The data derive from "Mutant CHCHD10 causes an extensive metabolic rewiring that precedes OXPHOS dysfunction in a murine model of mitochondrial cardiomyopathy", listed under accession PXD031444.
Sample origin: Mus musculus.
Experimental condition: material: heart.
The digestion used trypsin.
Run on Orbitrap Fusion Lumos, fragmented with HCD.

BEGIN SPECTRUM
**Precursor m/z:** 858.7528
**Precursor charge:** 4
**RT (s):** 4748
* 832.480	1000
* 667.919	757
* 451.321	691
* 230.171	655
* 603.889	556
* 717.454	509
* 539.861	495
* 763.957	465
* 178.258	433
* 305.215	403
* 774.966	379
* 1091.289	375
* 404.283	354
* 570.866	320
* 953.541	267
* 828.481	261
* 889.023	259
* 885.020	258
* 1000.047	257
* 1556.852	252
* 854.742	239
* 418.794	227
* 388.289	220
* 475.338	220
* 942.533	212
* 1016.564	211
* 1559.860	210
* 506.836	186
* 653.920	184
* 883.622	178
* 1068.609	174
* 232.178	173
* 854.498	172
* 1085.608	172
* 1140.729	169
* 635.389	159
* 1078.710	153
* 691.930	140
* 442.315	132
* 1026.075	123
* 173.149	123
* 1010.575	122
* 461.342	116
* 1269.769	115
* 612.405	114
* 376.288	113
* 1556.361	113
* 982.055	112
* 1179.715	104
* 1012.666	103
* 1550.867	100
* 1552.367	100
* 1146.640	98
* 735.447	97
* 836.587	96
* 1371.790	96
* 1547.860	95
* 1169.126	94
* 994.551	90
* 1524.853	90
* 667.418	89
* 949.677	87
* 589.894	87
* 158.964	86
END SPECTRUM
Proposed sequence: [+304.2071]-VK[+304.2071]LEQQVDDLEGSLEQEK[+304.2071]K[+304.2071], firm
Modified residues: a TMTpro tag on the N-terminus, a TMTpro tag on K2, a TMTpro tag on K18 and a TMTpro tag on K19
Chemical formula: C126[13C]28H259N29[15N]8O48
Calculated mass: 3430.9665 Da
Mass error: +4.5 ppm
Explained intensity: 71%
Bond coverage: 18 of 18
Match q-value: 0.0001
Residues whose order the peaks leave open: none
Peak labels: 451.32 -> y1 +K[+304.2071], 883.62 -> y2 +K[+304.2071], 442.32 -> y2 2+, 1012.67 -> y3 +E, 506.84 -> y3 2+, 1140.73 -> y4 +Q, 570.87 -> y4 2+, 1269.77 -> y5 +E, 635.39 -> y5 2+, 691.93 -> y6 2+ +L, 735.45 -> y7 2+ +S, 763.96 -> y8 2+ +G, 828.48 -> y9 2+ +E, 885.02 -> y10 2+ +L, 942.53 -> y11 2+ +D, 1000.05 -> y12 2+ +D, 404.28 -> b1 +[+304.2071]-V, 836.59 -> b2 +K[+304.2071], 418.79 -> b2 2+, 949.68 -> b3 +L, 475.34 -> b3 2+, 1078.71 -> b4 +E, 539.86 -> b4 2+, 603.89 -> b5 2+ +Q, 667.92 -> b6 2+ +Q, 717.45 -> b7 2+ +V, 774.97 -> b8 2+ +D, 832.48 -> b9 2+ +D, 889.02 -> b10 2+ +L, 953.54 -> b11 2+ +E, 982.06 -> b12 2+ +G, 1146.64 -> b15 2+ +SLE, 994.55 -> b18 3+ +QEK[+304.2071], 1169.13 -> y15-NH3 2+, 1016.56 -> b13-H2O 2+, 376.29 -> a1, 854.50 -> precursor-NH3 4+, 305.22 -> cleaved tag, 854.74 -> precursor-NH3 4+ 13C